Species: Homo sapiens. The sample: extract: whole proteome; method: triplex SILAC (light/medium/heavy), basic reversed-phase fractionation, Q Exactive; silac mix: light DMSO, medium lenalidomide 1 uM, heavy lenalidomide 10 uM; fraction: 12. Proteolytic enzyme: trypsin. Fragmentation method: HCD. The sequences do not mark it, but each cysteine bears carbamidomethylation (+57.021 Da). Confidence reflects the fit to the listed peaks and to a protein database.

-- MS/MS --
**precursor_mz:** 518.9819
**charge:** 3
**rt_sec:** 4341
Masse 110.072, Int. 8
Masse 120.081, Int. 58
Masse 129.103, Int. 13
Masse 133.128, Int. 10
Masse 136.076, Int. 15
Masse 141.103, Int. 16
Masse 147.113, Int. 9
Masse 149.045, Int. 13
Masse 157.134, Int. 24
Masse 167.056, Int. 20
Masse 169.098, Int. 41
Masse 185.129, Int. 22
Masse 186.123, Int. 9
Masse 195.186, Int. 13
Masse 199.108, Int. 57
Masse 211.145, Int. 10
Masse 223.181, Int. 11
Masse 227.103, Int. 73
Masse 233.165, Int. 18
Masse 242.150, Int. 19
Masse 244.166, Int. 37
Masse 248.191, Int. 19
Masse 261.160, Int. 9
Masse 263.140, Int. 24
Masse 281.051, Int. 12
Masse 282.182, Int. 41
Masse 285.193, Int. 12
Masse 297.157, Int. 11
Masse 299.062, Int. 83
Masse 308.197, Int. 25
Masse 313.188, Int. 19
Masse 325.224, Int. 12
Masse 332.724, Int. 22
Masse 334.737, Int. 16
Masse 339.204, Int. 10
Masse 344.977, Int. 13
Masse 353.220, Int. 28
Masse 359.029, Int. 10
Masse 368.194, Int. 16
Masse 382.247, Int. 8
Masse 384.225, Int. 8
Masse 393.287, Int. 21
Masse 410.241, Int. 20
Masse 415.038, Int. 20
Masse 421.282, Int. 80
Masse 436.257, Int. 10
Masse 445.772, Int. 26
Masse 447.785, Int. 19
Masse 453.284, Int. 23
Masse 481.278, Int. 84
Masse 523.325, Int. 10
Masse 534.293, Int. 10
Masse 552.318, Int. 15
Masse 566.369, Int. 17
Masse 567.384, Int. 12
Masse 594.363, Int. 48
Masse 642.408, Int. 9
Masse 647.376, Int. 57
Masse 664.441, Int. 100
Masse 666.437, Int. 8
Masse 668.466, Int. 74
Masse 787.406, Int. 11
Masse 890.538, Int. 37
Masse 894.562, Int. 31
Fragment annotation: 129.103 (y1-H2O) | 147.113 (y1) | 157.134 (a2) | 185.129 (b2) | 242.150 (b3) | 244.166 (y2) | 282.182 (int PAL) | 285.193 (a4) | 297.157 (int AGAP) | 308.197 (int PPL) | 313.188 (b4) | 332.724 (y6++) | 353.220 (int APAL) | 382.247 (a5) | 410.241 (b5) | 421.282 (int PPLI) | 445.772 (y8++) | 453.284 (a6) | 481.278 (b6) | 534.293 (int PEPPL) | 566.369 (a7) | 567.384 (y5) | 594.363 (b7) | 647.376 (int PEPPLI) | 664.441 (y6) | 890.538 (y8)
Putative peptide: LAGAPALAPEPPLIPK
Confidence in the match: confident
PTMs: none
Molecular formula: C74H123N17O19
Calculated mass: 1553.9181 Da
Error: +3.7 ppm
Explained intensity: 49%
Backbone bonds with an ion: 11 of 15
Source protein: WD repeat-containing protein 81 (WDR81, Q562E7)
Taxon: Homo sapiens
Residues whose order the peaks leave open: L1-A2, P9-E10, P12-I14